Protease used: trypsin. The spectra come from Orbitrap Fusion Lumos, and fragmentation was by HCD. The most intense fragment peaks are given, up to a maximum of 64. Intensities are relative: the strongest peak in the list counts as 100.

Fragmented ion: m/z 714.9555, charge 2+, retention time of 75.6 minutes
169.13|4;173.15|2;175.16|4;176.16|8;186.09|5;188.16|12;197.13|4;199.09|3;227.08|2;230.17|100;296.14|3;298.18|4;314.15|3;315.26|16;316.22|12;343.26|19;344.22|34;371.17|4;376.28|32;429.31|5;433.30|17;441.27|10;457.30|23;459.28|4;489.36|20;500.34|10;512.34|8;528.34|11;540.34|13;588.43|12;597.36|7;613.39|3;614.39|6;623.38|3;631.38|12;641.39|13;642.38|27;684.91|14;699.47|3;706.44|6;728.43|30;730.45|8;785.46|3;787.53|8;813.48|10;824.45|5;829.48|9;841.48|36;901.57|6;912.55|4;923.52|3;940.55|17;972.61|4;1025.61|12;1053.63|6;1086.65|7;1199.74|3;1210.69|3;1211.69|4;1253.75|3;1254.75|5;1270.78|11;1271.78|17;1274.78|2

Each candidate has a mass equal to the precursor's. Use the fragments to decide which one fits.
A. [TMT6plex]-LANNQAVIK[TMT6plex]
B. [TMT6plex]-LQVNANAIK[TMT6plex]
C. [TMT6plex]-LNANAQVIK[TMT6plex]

Answer: C
Counting the matched b and y ions gives 12 for A, 6 for B and 14 for C.

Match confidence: firm
Peak annotations: 230.17 -> tag ion; 314.15 -> internal-NAQ; 315.26 -> a1; 343.26 -> b1; 371.17 -> internal-NANA; 376.28 -> y1; 429.31 -> a2; 457.30 -> b2; 489.36 -> y2; 500.34 -> a3; 528.34 -> b3; 588.43 -> y3; 614.39 -> a4; 642.38 -> b4; 699.47 -> y4-NH3; 706.44 -> p-NH3^2+; 787.53 -> y5; 813.48 -> a6; 824.45 -> b6-NH3; 841.48 -> b6; 901.57 -> y6; 912.55 -> a7; 923.52 -> b7-NH3; 940.55 -> b7; 972.61 -> y7; 1053.63 -> b8; 1086.65 -> y8